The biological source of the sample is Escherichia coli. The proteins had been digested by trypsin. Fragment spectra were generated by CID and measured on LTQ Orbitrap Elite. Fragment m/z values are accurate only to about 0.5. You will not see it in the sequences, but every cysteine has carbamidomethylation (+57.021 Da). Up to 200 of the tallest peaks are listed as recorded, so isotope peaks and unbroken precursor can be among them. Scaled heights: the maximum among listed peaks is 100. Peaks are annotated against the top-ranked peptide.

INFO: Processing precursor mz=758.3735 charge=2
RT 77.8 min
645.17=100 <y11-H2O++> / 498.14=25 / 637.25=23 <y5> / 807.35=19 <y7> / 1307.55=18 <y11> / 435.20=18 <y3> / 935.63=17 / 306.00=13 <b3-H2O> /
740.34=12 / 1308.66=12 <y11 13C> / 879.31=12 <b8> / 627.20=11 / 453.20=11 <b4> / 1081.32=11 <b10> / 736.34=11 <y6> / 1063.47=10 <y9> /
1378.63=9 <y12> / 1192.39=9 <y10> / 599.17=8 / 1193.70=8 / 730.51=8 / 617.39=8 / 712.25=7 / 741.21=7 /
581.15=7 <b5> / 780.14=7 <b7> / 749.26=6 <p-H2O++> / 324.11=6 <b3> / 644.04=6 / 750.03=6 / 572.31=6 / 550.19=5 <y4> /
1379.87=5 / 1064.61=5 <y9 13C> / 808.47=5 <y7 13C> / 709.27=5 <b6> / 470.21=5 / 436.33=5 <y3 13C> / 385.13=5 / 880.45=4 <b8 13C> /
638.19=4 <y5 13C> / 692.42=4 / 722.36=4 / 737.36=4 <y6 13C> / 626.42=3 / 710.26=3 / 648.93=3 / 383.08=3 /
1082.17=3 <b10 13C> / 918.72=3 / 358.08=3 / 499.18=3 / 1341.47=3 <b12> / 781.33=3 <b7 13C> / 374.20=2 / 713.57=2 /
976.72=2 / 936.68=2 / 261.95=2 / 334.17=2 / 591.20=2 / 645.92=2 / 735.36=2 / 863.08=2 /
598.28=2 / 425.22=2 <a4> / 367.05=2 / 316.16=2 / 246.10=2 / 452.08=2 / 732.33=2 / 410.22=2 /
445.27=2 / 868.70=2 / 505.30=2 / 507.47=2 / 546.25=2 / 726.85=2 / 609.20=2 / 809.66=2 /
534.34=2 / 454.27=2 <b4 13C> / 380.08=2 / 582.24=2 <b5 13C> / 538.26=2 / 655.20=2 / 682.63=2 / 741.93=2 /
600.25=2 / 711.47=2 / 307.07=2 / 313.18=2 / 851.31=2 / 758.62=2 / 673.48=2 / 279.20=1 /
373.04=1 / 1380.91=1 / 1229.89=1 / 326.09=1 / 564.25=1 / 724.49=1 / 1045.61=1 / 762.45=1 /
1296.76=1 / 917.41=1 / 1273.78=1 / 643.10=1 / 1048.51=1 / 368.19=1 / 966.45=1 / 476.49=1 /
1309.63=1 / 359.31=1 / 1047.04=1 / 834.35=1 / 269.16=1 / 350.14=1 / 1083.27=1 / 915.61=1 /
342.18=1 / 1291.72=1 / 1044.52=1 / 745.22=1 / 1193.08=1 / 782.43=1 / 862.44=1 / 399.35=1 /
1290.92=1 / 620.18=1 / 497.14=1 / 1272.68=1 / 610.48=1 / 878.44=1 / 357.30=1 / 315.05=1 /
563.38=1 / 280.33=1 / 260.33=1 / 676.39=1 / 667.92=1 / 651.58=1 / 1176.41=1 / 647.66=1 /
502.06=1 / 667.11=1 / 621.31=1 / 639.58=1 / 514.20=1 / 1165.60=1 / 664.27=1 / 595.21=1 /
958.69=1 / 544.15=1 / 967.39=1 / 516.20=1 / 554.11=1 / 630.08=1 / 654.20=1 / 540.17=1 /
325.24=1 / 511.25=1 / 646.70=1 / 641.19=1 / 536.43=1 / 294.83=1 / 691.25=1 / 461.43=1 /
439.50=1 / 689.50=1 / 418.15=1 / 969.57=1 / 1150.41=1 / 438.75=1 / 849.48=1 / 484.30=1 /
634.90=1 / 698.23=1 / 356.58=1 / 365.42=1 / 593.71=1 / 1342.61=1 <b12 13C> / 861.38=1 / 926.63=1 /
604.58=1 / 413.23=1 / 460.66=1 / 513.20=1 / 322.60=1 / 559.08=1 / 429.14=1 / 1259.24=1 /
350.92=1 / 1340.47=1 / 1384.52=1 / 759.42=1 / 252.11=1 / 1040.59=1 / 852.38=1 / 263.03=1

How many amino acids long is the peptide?
The peptide has 13 residues.

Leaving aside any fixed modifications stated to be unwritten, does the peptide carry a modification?
No, there is none to report.

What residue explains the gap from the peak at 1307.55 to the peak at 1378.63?
A residue mass of 71.04, that of alanine (A), matches the observed gap of 71.08.

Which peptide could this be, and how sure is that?
HADEQQAVSDFIR (strong)

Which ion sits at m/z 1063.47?
That's y9 at m/z 1063.47, in other words the last 9 residues (QQAVSDFIR), charge 1+.

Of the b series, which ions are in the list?
b3, b4, b5, b6, b7, b8, b10 and b12.